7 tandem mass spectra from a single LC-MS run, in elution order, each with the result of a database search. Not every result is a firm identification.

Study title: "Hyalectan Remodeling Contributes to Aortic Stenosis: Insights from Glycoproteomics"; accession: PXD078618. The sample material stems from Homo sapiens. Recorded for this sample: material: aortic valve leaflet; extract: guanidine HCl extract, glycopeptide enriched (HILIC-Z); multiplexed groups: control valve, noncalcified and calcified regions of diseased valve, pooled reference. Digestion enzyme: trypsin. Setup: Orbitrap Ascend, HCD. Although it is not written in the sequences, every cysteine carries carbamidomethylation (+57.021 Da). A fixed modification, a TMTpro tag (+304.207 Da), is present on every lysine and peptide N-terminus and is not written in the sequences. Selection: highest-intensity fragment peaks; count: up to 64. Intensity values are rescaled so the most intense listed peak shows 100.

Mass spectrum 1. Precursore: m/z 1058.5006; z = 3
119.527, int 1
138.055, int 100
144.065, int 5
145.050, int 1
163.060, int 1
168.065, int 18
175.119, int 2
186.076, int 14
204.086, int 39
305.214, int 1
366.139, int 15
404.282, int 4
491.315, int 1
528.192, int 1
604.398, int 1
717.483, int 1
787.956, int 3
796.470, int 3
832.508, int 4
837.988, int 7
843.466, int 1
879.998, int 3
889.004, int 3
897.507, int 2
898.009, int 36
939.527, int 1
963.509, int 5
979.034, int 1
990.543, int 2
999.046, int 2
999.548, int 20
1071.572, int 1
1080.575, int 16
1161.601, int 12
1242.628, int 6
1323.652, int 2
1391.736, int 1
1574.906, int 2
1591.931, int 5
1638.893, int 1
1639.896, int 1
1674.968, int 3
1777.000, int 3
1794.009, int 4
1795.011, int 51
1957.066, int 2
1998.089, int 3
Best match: VSLLDN[Glycan:HexNAc3Hex6]GTLTVR (90%)
Calculated mass: 3172.4816 Da; Share of listed intensity explained: 87%; Residues the ladder does not order: N6-V11
Peak annotations:
119.527, int 1 (?)
138.055, int 100 (oxonium HexNAc fragment)
144.065, int 5 (oxonium HexNAc fragment)
145.050, int 1 (?)
163.060, int 1 (?)
168.065, int 18 (oxonium HexNAc-2H2O)
175.119, int 2 (y(1))
186.076, int 14 (oxonium HexNAc-H2O)
204.086, int 39 (oxonium HexNAc)
305.214, int 1 (tag ion)
366.139, int 15 (oxonium HexHexNAc)
404.282, int 4 (b(1))
491.315, int 1 (b(2))
528.192, int 1 (oxonium Hex2HexNAc)
604.398, int 1 (b(3))
717.483, int 1 (b(4))
787.956, int 3 (?)
796.470, int 3 (Y0++)
832.508, int 4 (b(5))
837.988, int 7 (?)
843.466, int 1 (?)
879.998, int 3 (?)
889.004, int 3 (?)
897.507, int 2 (?)
898.009, int 36 (Y1++)
939.527, int 1 (?)
963.509, int 5 (?)
979.034, int 1 (?)
990.543, int 2 (?)
999.046, int 2 (?)
999.548, int 20 (Y2++)
1071.572, int 1 (?)
1080.575, int 16 (Y3++)
1161.601, int 12 (Y4++)
1242.628, int 6 (Y5++)
1323.652, int 2 (?)
1391.736, int 1 (?)
1574.906, int 2 (?)
1591.931, int 5 (Y0)
1638.893, int 1 (?)
1639.896, int 1 (?)
1674.968, int 3 (?)
1777.000, int 3 (?)
1794.009, int 4 (?)
1795.011, int 51 (Y1)
1957.066, int 2 (?)
1998.089, int 3 (Y2)

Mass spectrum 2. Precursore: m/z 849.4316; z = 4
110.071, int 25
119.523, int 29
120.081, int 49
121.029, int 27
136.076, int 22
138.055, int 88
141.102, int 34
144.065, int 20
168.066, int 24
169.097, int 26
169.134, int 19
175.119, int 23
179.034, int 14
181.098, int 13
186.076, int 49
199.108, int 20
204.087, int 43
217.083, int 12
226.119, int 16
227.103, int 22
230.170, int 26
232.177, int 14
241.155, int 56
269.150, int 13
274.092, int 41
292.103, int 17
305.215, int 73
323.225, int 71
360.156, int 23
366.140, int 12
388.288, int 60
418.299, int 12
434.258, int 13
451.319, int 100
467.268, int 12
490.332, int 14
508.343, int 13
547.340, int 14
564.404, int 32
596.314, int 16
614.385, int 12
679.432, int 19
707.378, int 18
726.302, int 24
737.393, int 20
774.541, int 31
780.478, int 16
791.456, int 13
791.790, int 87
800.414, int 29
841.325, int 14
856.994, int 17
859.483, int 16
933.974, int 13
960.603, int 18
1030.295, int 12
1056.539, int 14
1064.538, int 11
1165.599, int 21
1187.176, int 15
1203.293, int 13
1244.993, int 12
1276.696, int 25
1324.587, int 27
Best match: EGETITEVIHGEPIIK with O-linked sugar of composition HexNAc2Hex2NeuAc1 (+1021.360 Da) (unlocalised) (90%)
Peak annotations:
110.071, int 25 (imm. H)
119.523, int 29 (?)
120.081, int 49 (?)
121.029, int 27 (?)
136.076, int 22 (?)
138.055, int 88 (oxonium HexNAc fragment)
141.102, int 34 (?)
144.065, int 20 (oxonium HexNAc fragment)
168.066, int 24 (oxonium HexNAc-2H2O)
169.097, int 26 (?)
169.134, int 19 (?)
175.119, int 23 (?)
179.034, int 14 (?)
181.098, int 13 (?)
186.076, int 49 (oxonium HexNAc-H2O)
199.108, int 20 (internal EP-CO)
204.087, int 43 (oxonium HexNAc)
217.083, int 12 (?)
226.119, int 16 (?)
227.103, int 22 (internal EP)
230.170, int 26 (?)
232.177, int 14 (?)
241.155, int 56 (?)
269.150, int 13 (?)
274.092, int 41 (oxonium NeuAc-H2O)
292.103, int 17 (oxonium NeuAc)
305.215, int 73 (tag ion)
323.225, int 71 (?)
360.156, int 23 (?)
366.140, int 12 (oxonium HexHexNAc)
388.288, int 60 (?)
418.299, int 12 (?)
434.258, int 13 (b(1))
451.319, int 100 (y(1))
467.268, int 12 (?)
490.332, int 14 (?)
508.343, int 13 (?)
547.340, int 14 (?)
564.404, int 32 (y(2))
596.314, int 16 (?)
614.385, int 12 (?)
679.432, int 19 (?)
707.378, int 18 (b(10)++)
726.302, int 24 (?)
737.393, int 20 (?)
774.541, int 31 (y(4))
780.478, int 16 (?)
791.456, int 13 (?)
791.790, int 87 (Y0+++)
800.414, int 29 (b(12)++)
841.325, int 14 (?)
856.994, int 17 (?)
859.483, int 16 (Y1+++)
933.974, int 13 (?)
960.603, int 18 (y(6))
1030.295, int 12 (?)
1056.539, int 14 (?)
1064.538, int 11 (b(7))
1165.599, int 21 (?)
1187.176, int 15 (Y0++)
1203.293, int 13 (?)
1244.993, int 12 (?)
1276.696, int 25 (b(9))
1324.587, int 27 (?)

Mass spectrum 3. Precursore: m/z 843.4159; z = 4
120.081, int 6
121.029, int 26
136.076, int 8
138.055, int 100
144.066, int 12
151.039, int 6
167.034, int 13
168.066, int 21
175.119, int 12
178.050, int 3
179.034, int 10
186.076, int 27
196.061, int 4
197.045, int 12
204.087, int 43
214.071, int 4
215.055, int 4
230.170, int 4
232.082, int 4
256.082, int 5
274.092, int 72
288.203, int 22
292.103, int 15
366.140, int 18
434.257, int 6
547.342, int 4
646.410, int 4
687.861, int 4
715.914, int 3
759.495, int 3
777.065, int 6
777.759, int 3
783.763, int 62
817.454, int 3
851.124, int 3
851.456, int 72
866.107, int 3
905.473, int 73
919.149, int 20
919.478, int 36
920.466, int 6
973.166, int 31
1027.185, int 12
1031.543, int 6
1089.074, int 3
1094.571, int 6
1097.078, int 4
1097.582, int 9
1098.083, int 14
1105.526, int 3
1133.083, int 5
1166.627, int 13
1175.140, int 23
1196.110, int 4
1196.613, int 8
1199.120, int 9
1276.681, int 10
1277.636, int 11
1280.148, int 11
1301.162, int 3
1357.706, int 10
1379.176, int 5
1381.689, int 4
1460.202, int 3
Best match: EIVIS[Glycan:O-HexNAc2Hex2NeuAc1]ERLGEPNYGAEIR (90%)
Calculated mass: 3369.6259 Da; Share of listed intensity explained: 57%; Residues the ladder does not order: S5-E6, R7-L8, G9-E10, P11-E16
Peak annotations:
120.081, int 6 (?)
121.029, int 26 (?)
136.076, int 8 (imm. Y)
138.055, int 100 (oxonium HexNAc fragment)
144.066, int 12 (oxonium HexNAc fragment)
151.039, int 6 (?)
167.034, int 13 (?)
168.066, int 21 (oxonium HexNAc-2H2O)
175.119, int 12 (y(1))
178.050, int 3 (?)
179.034, int 10 (?)
186.076, int 27 (oxonium HexNAc-H2O)
196.061, int 4 (?)
197.045, int 12 (?)
204.087, int 43 (oxonium HexNAc)
214.071, int 4 (?)
215.055, int 4 (?)
230.170, int 4 (?)
232.082, int 4 (?)
256.082, int 5 (?)
274.092, int 72 (oxonium NeuAc-H2O)
288.203, int 22 (y(2))
292.103, int 15 (oxonium NeuAc)
366.140, int 18 (oxonium HexHexNAc)
434.257, int 6 (b(1))
547.342, int 4 (b(2))
646.410, int 4 (b(3))
687.861, int 4 (y(12)++)
715.914, int 3 (b(10)++)
759.495, int 3 (b(4))
777.065, int 6 (?)
777.759, int 3 (?)
783.763, int 62 (Y0+++)
817.454, int 3 (?)
851.124, int 3 (?)
851.456, int 72 (Y1+++)
866.107, int 3 (?)
905.473, int 73 (?)
919.149, int 20 (?)
919.478, int 36 (?)
920.466, int 6 (?)
973.166, int 31 (?)
1027.185, int 12 (?)
1031.543, int 6 (b(16)++)
1089.074, int 3 (?)
1094.571, int 6 (?)
1097.078, int 4 (?)
1097.582, int 9 (?)
1098.083, int 14 (?)
1105.526, int 3 (y(10))
1133.083, int 5 (?)
1166.627, int 13 (?)
1175.140, int 23 (Y0++)
1196.110, int 4 (?)
1196.613, int 8 (?)
1199.120, int 9 (?)
1276.681, int 10 (Y1++)
1277.636, int 11 (?)
1280.148, int 11 (?)
1301.162, int 3 (?)
1357.706, int 10 (?)
1379.176, int 5 (?)
1381.689, int 4 (?)
1460.202, int 3 (?)

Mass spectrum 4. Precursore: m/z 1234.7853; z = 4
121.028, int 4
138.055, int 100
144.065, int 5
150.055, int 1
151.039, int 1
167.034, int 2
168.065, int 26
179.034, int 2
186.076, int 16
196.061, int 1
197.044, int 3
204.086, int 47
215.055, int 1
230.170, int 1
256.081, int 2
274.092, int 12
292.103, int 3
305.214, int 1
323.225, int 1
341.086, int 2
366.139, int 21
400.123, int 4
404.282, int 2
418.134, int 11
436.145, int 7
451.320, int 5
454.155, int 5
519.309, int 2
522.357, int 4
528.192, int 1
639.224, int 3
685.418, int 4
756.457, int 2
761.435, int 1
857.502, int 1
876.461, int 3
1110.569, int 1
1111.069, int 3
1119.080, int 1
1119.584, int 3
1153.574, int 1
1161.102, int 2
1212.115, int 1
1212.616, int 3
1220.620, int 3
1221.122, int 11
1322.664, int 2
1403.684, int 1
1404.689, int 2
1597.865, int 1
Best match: VDLEDFEN[Glycan:HexNAc5Hex5NeuAc3]NTAYAK (90%)
Calculated mass: 4935.0981 Da; Share of listed intensity explained: 76%; Residues the ladder does not order: L3-E4, F6-N9
Peak annotations:
121.028, int 4 (?)
138.055, int 100 (oxonium HexNAc fragment)
144.065, int 5 (oxonium HexNAc fragment)
150.055, int 1 (?)
151.039, int 1 (?)
167.034, int 2 (?)
168.065, int 26 (oxonium HexNAc-2H2O)
179.034, int 2 (?)
186.076, int 16 (oxonium HexNAc-H2O)
196.061, int 1 (?)
197.044, int 3 (?)
204.086, int 47 (oxonium HexNAc)
215.055, int 1 (?)
230.170, int 1 (?)
256.081, int 2 (?)
274.092, int 12 (oxonium NeuAc-H2O)
292.103, int 3 (oxonium NeuAc)
305.214, int 1 (tag ion)
323.225, int 1 (?)
341.086, int 2 (?)
366.139, int 21 (oxonium HexHexNAc)
400.123, int 4 (?)
404.282, int 2 (b(1))
418.134, int 11 (?)
436.145, int 7 (?)
451.320, int 5 (y(1))
454.155, int 5 (?)
519.309, int 2 (b(2))
522.357, int 4 (y(2))
528.192, int 1 (oxonium Hex2HexNAc)
639.224, int 3 (?)
685.418, int 4 (y(3))
756.457, int 2 (y(4))
761.435, int 1 (b(4))
857.502, int 1 (y(5))
876.461, int 3 (b(5))
1110.569, int 1 (?)
1111.069, int 3 (?)
1119.080, int 1 (Y0++)
1119.584, int 3 (?)
1153.574, int 1 (?)
1161.102, int 2 (?)
1212.115, int 1 (?)
1212.616, int 3 (?)
1220.620, int 3 (Y1++)
1221.122, int 11 (?)
1322.664, int 2 (?)
1403.684, int 1 (?)
1404.689, int 2 (?)
1597.865, int 1 (?)

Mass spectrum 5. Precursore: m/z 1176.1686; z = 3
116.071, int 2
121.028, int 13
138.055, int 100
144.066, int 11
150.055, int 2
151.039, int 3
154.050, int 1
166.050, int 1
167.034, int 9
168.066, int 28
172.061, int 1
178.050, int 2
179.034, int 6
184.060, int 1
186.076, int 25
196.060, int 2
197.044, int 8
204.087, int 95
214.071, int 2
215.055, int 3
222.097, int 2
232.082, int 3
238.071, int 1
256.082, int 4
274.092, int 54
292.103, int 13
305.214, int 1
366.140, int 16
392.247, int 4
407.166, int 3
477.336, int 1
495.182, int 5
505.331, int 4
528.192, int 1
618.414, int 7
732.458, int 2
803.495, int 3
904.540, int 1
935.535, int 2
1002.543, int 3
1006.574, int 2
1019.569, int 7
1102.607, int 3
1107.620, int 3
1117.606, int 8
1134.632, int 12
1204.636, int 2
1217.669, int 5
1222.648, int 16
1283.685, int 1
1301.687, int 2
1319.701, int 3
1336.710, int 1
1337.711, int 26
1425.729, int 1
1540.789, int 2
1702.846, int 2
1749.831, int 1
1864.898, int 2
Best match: SIINATDP carrying about 2392 Da of N-glycan of unsettled composition (90%)
Peak annotations:
116.071, int 2 (y(1))
121.028, int 13 (?)
138.055, int 100 (oxonium HexNAc fragment)
144.066, int 11 (oxonium HexNAc fragment)
150.055, int 2 (?)
151.039, int 3 (?)
154.050, int 1 (?)
166.050, int 1 (?)
167.034, int 9 (?)
168.066, int 28 (oxonium HexNAc-2H2O)
172.061, int 1 (?)
178.050, int 2 (?)
179.034, int 6 (?)
184.060, int 1 (?)
186.076, int 25 (oxonium HexNAc-H2O)
196.060, int 2 (?)
197.044, int 8 (?)
204.087, int 95 (oxonium HexNAc)
214.071, int 2 (?)
215.055, int 3 (?)
222.097, int 2 (?)
232.082, int 3 (?)
238.071, int 1 (?)
256.082, int 4 (?)
274.092, int 54 (oxonium NeuAc-H2O)
292.103, int 13 (oxonium NeuAc)
305.214, int 1 (tag ion)
366.140, int 16 (oxonium HexHexNAc)
392.247, int 4 (b(1))
407.166, int 3 (?)
477.336, int 1 (a(2))
495.182, int 5 (?)
505.331, int 4 (b(2))
528.192, int 1 (oxonium Hex2HexNAc)
618.414, int 7 (b(3))
732.458, int 2 (b(4))
803.495, int 3 (b(5))
904.540, int 1 (b(6))
935.535, int 2 (?)
1002.543, int 3 (b(7)-NH3)
1006.574, int 2 (?)
1019.569, int 7 (b(7))
1102.607, int 3 (?)
1107.620, int 3 (?)
1117.606, int 8 (?)
1134.632, int 12 (Y0)
1204.636, int 2 (?)
1217.669, int 5 (?)
1222.648, int 16 (?)
1283.685, int 1 (?)
1301.687, int 2 (?)
1319.701, int 3 (?)
1336.710, int 1 (?)
1337.711, int 26 (Y1)
1425.729, int 1 (?)
1540.789, int 2 (Y2)
1702.846, int 2 (Y3)
1749.831, int 1 (?)
1864.898, int 2 (Y4)

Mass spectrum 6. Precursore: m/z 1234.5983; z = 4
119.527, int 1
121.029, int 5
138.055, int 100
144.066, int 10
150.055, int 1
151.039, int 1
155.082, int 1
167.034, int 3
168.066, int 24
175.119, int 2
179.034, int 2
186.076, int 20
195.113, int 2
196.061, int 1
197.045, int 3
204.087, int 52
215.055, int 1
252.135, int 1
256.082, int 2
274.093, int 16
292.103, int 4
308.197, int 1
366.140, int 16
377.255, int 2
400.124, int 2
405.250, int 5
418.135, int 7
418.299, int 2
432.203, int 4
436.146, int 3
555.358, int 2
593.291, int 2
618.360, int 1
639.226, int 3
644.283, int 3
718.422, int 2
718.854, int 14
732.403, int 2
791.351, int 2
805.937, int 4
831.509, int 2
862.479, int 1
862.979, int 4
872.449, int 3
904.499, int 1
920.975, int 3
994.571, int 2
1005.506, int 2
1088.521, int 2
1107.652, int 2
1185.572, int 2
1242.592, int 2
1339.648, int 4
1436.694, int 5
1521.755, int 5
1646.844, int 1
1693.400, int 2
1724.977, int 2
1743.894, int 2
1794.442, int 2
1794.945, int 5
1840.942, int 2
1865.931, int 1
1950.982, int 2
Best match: no reliable match

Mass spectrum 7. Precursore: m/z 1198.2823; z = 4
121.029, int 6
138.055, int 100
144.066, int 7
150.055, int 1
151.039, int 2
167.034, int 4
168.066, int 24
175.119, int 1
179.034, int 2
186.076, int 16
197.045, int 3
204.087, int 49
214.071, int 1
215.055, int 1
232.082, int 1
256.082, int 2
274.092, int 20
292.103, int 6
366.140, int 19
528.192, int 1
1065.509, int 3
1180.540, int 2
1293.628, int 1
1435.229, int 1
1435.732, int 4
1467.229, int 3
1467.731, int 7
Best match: unidentified